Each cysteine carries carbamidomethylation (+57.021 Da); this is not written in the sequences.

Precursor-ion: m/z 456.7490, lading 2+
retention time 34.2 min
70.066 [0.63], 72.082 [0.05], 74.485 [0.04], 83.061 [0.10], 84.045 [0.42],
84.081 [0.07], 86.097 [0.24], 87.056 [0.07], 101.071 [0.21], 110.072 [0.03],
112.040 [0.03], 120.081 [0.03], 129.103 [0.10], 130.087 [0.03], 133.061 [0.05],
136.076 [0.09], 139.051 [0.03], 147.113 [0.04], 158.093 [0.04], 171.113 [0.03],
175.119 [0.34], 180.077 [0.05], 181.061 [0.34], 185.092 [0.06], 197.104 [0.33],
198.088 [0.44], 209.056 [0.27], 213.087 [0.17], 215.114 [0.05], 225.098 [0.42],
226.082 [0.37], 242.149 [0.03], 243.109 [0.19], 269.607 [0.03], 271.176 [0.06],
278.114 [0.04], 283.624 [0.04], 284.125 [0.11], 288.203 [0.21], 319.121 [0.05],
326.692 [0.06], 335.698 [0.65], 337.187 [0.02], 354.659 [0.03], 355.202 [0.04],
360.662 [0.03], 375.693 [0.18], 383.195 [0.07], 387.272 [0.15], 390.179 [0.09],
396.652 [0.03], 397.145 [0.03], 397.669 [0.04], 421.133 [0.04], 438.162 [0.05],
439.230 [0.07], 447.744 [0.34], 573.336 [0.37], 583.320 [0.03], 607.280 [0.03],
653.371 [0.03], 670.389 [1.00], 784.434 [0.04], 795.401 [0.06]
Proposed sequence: QNPDAVIR
Probability correct: 99%
Precursor error: +1.1 ppm; Share of listed intensity explained: 68%; Backbone bonds with an ion: 6 of 7; Protein match: Peptidase, M16 family (PBR_0432, D8DUF2); Neutral mass: 911.483 Da
Peak identities:
m/z 175.12: y1
m/z 288.20: y2
m/z 387.27: y3
m/z 573.34: y5
m/z 670.39: y6
m/z 335.70: y6++
m/z 784.43: y7
m/z 243.11: b2
m/z 158.09: y1-NH3
m/z 271.18: y2-NH3
m/z 326.69: y6-H2O++
m/z 225.10: b2-H2O
m/z 226.08: b2-NH3
m/z 438.16: b4-NH3
m/z 607.28: b6-H2O
m/z 101.07: a1
m/z 215.11: a2
m/z 447.74: precursor-H2O++
m/z 171.11: AV internal
m/z 185.09: PD-CO internal
m/z 213.09: PD internal
m/z 284.13: PDA internal
m/z 383.20: PDAV internal
m/z 70.07: Imm-P
m/z 72.08: Imm-V
m/z 84.05: Imm-Q-NH3
m/z 86.10: Imm-L/I
m/z 87.06: Imm-N

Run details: organism=Segatella baroniae B14. The protease used was trypsin. Recorded with HCD fragmentation (instrument: Q Exactive HF).